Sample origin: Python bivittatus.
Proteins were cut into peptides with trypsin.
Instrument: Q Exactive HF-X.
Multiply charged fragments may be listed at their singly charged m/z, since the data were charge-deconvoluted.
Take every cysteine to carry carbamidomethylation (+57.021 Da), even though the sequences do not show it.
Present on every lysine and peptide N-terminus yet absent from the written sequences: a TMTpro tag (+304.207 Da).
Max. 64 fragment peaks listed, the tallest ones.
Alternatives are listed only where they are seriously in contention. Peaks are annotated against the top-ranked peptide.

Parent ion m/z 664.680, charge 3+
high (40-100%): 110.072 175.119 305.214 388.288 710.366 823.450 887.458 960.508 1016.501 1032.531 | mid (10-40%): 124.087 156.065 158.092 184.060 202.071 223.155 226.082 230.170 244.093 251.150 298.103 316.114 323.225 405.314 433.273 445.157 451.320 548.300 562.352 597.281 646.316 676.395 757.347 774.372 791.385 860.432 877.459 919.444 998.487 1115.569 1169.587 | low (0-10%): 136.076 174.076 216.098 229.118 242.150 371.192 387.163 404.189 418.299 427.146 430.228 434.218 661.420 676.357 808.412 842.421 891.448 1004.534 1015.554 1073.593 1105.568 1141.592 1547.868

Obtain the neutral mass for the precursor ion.
1991.018 Da [(m/z − 1.00728) × 3].

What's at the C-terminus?
That is arginine (R).

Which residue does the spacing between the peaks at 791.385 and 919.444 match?
Here the gap is 128.059, a match for glutamine (Q) with its residue mass of 128.059.

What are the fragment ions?
110.072: immonium H
710.366: y_6
175.119: y_1
823.450: y_7
305.214: tag ion
1032.531: b_6
960.508: y_8
919.444: b_5
244.093: int(DQ)
791.385: b_4
597.281: y_5
433.273: b_1
548.300: b_2
223.155: int(LH-CO)
251.150: int(LH)
1169.587: b_7
158.092: y_1-NH3
136.076: immonium Y
1073.593: y_9
216.098: int(DQ-CO)
434.218: y_4
676.357: b_3
242.150: int(QL)
1004.534: a_6
891.448: a_5
1141.592: a_7

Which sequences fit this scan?
QDQDQLHIIYMGAR 0.99